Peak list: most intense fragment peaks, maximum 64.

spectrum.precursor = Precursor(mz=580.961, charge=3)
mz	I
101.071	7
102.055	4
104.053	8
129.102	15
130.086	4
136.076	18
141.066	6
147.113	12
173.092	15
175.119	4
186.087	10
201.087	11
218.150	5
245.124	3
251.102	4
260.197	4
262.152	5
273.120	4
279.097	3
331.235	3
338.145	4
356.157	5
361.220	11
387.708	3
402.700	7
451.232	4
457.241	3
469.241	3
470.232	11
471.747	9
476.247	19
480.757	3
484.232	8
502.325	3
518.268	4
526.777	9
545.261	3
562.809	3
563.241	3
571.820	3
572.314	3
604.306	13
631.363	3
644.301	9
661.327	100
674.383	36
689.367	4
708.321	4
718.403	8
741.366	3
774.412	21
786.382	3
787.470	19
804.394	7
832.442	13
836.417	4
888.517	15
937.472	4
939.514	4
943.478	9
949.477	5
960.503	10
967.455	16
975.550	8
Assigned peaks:
* 175.119 = y1
* 262.152 = y2
* 361.220 = y3
* 476.247 = y4
* 604.306 = y5
* 661.327 = y6
* 774.412 = y7
* 387.708 = y7^2
* 937.472 = y8
* 469.241 = y8^2
* 741.366 = y13^2
* 689.367 = b6
* 804.394 = b7
* 402.700 = b7^2
* 967.455 = b8
* 484.232 = b8^2
* 245.124 = y2-17
* 644.301 = y6-17
* 786.382 = b7-18
* 173.092 = internal-TA
* 186.087 = internal-GQ
* 201.087 = internal-AE
* 251.102 = internal-DY-28
* 279.097 = internal-DY
* 101.071 = Q immonium
* 102.055 = E immonium
* 104.053 = M immonium
* 136.076 = Y immonium
Possible peptides:
1) MKKTAEDYLGQDVSR, probability 0.99
Modifications: none | Chemical formula: C73H121N21O26S | Calculated monoisotopic mass: 1739.8512 Da | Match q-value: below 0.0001 | From protein: Chaperone protein DnaK (dnaK, F0RAD4)

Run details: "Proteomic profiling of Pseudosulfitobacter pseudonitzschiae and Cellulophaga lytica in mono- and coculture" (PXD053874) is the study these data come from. Organisms in this study: Cellulophaga lytica and Pseudosulfitobacter pseudonitzschiae. Sample details: material: cells from agar colonies; medium: RMAR agar (1.2% agar). Protease for the digest: trypsin. Spectra were recorded on Orbitrap Exploris 480 using HCD fragmentation.